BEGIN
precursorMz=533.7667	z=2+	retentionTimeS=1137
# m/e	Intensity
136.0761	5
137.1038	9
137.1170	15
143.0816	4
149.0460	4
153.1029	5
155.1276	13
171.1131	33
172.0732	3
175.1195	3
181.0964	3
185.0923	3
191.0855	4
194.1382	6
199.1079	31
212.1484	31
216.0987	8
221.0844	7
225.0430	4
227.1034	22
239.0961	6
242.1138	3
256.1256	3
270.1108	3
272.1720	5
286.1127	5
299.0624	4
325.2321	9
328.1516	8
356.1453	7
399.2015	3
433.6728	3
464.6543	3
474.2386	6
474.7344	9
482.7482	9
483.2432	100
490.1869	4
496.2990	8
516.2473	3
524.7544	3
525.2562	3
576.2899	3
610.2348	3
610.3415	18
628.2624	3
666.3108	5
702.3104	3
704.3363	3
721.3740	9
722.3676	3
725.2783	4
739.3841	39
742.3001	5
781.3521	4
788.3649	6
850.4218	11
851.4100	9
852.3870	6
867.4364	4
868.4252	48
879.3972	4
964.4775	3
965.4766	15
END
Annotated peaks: [(155.13, "y1"), (212.15, "y2"), (325.23, "y3"), (496.30, "y5"), (610.34, "y6"), (739.38, "y7"), (868.43, "y8"), (965.48, "y9"), (483.24, "y9++"), (199.11, "b2"), (328.15, "b3"), (628.26, "b6"), (742.30, "b7"), (137.12, "y1-H2O"), (194.14, "y2-H2O"), (721.37, "y7-H2O"), (850.42, "y8-H2O"), (851.41, "y8-NH3"), (474.24, "y9-H2O++"), (474.73, "y9-NH3++"), (181.10, "b2-H2O"), (725.28, "b7-NH3"), (171.11, "a2"), (525.26, "parent-NH3++"), (172.07, "int(NG)"), (227.10, "int(PE)"), (286.11, "int(NGN)"), (356.15, "int(PEE)"), (399.20, "int(NGNL)")]
Top hit: TPEENGNLGK[Label:13C(6)15N(2)] [0.99]
Molecular formula: C37[13C]6H71N11[15N]2O18 | Calculated mass: 1065.5182 Da | Mass error: +0.6 ppm | Share of listed intensity explained: 76% | Bonds covered: 9 of 9 | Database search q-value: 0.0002 | Protein's organism: Homo sapiens | Measured neutral mass: 1065.519 Da | Residues the ladder does not order: none

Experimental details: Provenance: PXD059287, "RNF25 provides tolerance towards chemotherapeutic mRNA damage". Origin (species): Homo sapiens. Recorded for this sample: strain: HAP1; material: cells; dose: 5 µM; time: 4 hours; extract: diGly (ubiquitin remnant) peptide enrichment. Peptides were produced with trypsin as the protease. Peptides were fragmented with HCD and the spectra were recorded on Q Exactive Plus.